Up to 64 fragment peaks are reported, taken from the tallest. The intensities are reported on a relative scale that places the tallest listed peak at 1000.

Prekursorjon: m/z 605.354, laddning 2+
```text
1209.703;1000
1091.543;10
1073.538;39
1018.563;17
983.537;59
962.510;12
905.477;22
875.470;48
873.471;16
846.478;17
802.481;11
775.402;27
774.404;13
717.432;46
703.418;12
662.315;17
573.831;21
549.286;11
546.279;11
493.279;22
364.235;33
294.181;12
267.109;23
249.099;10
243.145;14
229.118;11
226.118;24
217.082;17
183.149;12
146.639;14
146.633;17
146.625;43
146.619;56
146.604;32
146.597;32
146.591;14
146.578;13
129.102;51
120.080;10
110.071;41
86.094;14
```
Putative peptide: LLHEPIVNKF
Match confidence: probable, 90%
Lower-ranked matches: none found
Calculated mass: 1208.6917 Da | Cleavages seen: 6 of 9 | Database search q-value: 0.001 | Organism: Homo sapiens | Neutral mass: 1208.693 Da | Order taken from the database: P5-I6, K9-F10
Matched peaks: 110.071: immonium H | 120.080: immonium F | 294.181: y2 | 364.235: b3 | 493.279: b4 | 703.418: b6 | 717.432: y6 | 802.481: b7 | 846.478: y7 | 983.537: y8 | 1209.703: p

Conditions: The sample was sourced from Homo sapiens. Data were acquired on peptides that had not been treated with a protease. The data come from Orbitrap Fusion.